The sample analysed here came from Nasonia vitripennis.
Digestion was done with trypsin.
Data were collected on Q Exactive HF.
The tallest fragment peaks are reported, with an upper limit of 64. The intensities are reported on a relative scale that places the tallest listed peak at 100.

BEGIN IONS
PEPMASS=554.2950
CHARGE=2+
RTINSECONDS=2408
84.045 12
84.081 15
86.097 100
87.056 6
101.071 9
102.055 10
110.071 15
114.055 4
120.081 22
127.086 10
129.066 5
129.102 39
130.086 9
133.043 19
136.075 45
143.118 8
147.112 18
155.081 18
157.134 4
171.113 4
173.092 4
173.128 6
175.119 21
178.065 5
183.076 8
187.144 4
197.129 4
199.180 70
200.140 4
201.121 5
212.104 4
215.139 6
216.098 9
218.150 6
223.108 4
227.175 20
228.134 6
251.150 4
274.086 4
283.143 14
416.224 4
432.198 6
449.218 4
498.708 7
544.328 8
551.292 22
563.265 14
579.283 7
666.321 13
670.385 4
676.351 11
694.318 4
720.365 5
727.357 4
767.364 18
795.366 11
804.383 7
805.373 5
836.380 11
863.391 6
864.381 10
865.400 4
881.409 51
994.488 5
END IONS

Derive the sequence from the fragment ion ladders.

The precursor at m/z 554.2950 with charge 2+ has a neutral mass of 1106.575 Da.

Start at 19.018 (water plus a proton) and follow the y series from the C-terminus:
y1 175.119: +156.101 = R
y? 551.292: +376.173 = a stretch that the mass alone does not identify
y? 666.321: +115.029 = D
y? 767.364: +101.043 = T
y? 881.409: +114.045 = N
y? 994.488: +113.079 = L/I
The whole peptide (MH+) lies 113.09 above the last y ion, matching L/I

Combined: LLNTD<gap 376.173>R. These steps give only the mass of each gap. Any L could be I.

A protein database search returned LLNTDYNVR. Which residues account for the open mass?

YNV weighs 376.175, for the gap of 376.173.
Whole peptide: calculated 1106.572 Da, measured 1106.575.

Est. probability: 99%
Peak identities: Imm-L/I at 86.10, Imm-N at 87.06, Imm-Y at 136.08, y1 at 175.12, a2 at 199.18, LN-CO internal at 200.14, NT internal at 216.10, b2 at 227.18, LN internal at 228.13, y7-H2O 2+ at 432.20, y4 at 551.29, y5 at 666.32, y6 at 767.36, y7-H2O at 863.39, y7-NH3 at 864.38, y7 at 881.41, y8 at 994.49
Likely interfering peptide: YFTDYGSPR, 2+, precursor 553.25. Ions: y4 at 416.22, y5 at 579.28, y6 at 694.32, y7 at 795.37